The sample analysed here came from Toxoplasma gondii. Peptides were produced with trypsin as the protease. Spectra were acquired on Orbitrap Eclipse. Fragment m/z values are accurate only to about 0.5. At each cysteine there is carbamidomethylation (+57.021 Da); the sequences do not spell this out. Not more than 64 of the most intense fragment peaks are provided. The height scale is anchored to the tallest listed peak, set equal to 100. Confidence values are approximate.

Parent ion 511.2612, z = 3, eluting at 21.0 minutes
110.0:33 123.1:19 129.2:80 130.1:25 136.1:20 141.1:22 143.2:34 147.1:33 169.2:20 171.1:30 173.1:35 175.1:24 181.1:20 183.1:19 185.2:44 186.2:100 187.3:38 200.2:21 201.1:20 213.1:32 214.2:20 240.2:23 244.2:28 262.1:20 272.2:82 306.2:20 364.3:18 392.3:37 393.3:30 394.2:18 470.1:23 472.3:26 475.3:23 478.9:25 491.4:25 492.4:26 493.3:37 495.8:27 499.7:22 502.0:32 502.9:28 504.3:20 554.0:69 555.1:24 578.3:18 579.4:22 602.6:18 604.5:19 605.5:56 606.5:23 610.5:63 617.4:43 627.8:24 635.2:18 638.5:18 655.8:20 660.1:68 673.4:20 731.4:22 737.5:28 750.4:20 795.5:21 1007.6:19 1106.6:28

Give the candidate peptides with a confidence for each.
NVVIVEKDEDM[+15.9949]PK (confident)

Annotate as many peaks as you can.
147.1 -> y1; 244.2 -> y2; 635.2 -> y5; 750.4 -> y6; 1007.6 -> y8; 504.3 -> y8++; 1106.6 -> y9; 554.0 -> y9++; 610.5 -> y10++; 660.1 -> y11++; 129.2 -> y1-H2O; 186.2 -> a2

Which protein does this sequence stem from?
Uncharacterized protein (TGME49_233890, S8GJS5), residues 664 to 676.

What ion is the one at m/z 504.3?
It is y8++ at m/z 504.3: the last 8 residues (EKDEDMPK), charge 2+.